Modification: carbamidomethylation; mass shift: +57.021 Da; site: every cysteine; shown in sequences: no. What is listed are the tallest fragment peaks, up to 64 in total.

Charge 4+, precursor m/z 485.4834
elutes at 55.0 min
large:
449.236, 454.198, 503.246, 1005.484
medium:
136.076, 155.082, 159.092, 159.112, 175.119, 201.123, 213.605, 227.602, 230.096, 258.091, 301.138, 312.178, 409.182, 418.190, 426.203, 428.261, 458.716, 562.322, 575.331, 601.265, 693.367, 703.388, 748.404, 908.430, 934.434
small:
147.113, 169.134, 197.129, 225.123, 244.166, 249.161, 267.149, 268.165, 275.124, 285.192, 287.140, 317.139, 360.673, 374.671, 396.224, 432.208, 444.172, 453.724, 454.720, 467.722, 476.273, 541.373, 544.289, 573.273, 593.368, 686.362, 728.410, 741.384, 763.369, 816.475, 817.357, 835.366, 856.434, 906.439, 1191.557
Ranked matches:
1) RCHFFSVPCWLHHR - 0.99
Modifications: only the fixed ones; Chemical formula: C88H123N29O18S2; Monoisotopic mass: 1937.9042 Da; Share of listed intensity explained: 69%; From protein: Napsin-A (NAPSA, O96009); Organism: Homo sapiens
Marked peaks:
175.12 → y1
312.18 → y2
449.24 → y3
225.12 → y3^2
562.32 → y4
748.40 → y5
908.43 → y6
454.72 → y6^2
1005.48 → y7
503.25 → y7^2
317.14 → b2
454.20 → b3
227.60 → b3^2
601.27 → b4
301.14 → b4^2
374.67 → b5^2
835.37 → b6
418.19 → b6^2
934.43 → b7
467.72 → b7^2
432.21 → y3-17
817.36 → b6-18
409.18 → b6-18^2
458.72 → b7-18^2
426.20 → a3
573.27 → a4
906.44 → a7
169.13 → internal VP-28
197.13 → internal VP
230.10 → internal PC-28
258.09 → internal PC
275.12 → internal HH
444.17 → internal PCW
159.09 → imm. W

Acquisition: The sample was prepared from Homo sapiens. Sample details: material: lung tissue; clinical group: lung adenocarcinoma tumor; method: nanoLC-MS/MS, Q Exactive Plus, data-dependent, label-free. The peptides come from proteins digested with trypsin. Fragmentation: HCD.